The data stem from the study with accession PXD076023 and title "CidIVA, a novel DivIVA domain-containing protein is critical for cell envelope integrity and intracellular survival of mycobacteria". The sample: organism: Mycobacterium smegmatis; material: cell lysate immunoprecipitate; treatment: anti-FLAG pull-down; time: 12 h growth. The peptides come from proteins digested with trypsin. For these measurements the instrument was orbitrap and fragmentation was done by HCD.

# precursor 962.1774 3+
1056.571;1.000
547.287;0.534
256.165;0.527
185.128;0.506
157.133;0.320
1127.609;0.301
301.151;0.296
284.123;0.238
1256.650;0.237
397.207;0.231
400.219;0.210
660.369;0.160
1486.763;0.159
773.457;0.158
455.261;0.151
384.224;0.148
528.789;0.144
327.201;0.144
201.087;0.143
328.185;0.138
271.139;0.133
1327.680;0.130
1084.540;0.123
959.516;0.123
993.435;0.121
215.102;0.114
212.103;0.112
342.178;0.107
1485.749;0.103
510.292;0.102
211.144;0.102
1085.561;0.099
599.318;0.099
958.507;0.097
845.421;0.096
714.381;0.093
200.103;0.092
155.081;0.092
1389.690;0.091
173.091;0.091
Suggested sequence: ALAAGASTAMLGSLLAGTAEAPGELIFVN[Ammonia-loss]GK
P(correct): 0.75
Observed mass: 2883.510 Da
What each peak is:
- 155.08: internal PG
- 157.13: a2
- 173.09: internal TA
- 185.13: b2
- 200.10: internal AAG
- 201.09: internal AE
- 256.17: b3
- 271.14: internal AAGA
- 284.12: y3-NH3
- 301.15: y3
- 327.20: b4
- 384.22: b5
- 397.21: internal PGEL
- 400.22: y4
- 455.26: b6
- 510.29: internal PGELI
- 528.79: y10²⁺
- 547.29: y5
- 660.37: y6
- 714.38: b9
- 773.46: y7
- 845.42: b10
- 958.51: b11
- 959.52: y9
- 1056.57: y10
- 1084.54: b13-H2O
- 1127.61: y11
- 1256.65: y12
- 1327.68: y13
- 1485.75: y15
- 1486.76: y15 iso1